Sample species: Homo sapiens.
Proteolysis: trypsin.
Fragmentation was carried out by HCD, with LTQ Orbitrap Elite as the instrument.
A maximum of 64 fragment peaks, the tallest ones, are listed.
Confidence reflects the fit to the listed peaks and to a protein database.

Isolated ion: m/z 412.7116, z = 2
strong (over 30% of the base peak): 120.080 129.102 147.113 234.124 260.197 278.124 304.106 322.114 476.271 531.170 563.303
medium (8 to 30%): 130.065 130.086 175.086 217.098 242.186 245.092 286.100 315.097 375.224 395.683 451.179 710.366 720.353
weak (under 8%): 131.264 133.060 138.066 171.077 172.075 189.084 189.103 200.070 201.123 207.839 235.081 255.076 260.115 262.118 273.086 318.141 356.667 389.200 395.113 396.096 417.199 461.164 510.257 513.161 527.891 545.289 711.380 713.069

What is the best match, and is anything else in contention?
#1 NFSTDIK, 0.99

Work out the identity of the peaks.
147.11 y1, 260.20 y2, 375.22 y3, 476.27 y4, 563.30 y5, 710.37 y6, 262.12 b2, 129.10 y1-H2O, 130.09 y1-NH3, 242.19 y2-H2O, 545.29 y5-H2O, 245.09 b2-NH3, 234.12 a2, 417.20 int. STDI, 451.18 int. FSTD, 120.08 imm(F)